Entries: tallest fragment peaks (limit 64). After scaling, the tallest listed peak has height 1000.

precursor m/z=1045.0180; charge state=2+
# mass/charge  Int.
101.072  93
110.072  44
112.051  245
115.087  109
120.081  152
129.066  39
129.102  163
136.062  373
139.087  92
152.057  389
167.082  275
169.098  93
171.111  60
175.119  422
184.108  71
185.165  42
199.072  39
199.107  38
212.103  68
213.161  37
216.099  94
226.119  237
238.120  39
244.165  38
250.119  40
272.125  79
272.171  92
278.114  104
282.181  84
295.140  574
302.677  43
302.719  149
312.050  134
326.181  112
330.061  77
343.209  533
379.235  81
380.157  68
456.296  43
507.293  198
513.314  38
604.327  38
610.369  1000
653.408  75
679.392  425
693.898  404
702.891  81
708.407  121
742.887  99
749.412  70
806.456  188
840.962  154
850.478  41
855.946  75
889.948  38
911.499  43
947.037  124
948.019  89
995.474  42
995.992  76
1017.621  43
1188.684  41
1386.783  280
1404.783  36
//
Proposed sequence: VIS[+79.9663]PQPTGGGPLKS[+79.9663]PGLPAR 0.99
Mods: phosphorylation on S3 and phosphorylation on S14; Formula: C86H147N25O31P2; Calculated monoisotopic mass: 2088.0170 Da; Measured neutral mass: 2088.021 Da; Order taken from the database: P4-Q5, P6-S14, P18-A19
Fragment matches: 610.369 -> y6 | 343.209 -> y3 | 679.392 -> y7-98 | 175.119 -> y1 | 693.898 -> y15-98^2 | 1386.783 -> y15-98 | 226.119 -> internal PQ | 507.293 -> b5-98 | 806.456 -> y17-98^2 | 326.181 -> y3-17 | 742.887 -> y15^2 | 216.099 -> internal TGG | 169.098 -> internal PA | 101.072 -> imm Q | 282.181 -> b3-98 | 379.235 -> b4-98 | 212.103 -> internal GGP | 380.157 -> b3 | 171.111 -> internal GL | 1017.621 -> y10-98 | 456.296 -> y4 | 185.165 -> a2 | 995.474 -> y19^2 | 1188.684 -> y13-98 | 513.314 -> y5 | 889.948 -> y18-98^2 | 199.107 -> internal PT | 213.161 -> b2

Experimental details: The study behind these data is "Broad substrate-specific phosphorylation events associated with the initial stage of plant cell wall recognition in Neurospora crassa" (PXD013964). The sample was sourced from Neurospora crassa. Conditions of this sample: strain: FGSC 2489; genotype: wild type; medium: Vogel's salts, pre-grown on 2% sucrose; treatment: D-galacturonic acid + L-rhamnose; dose: 1 mM each; time: 2 minute; extract: IMAC phosphopeptide enrichment. Protease: trypsin. Source instrument: Q Exactive.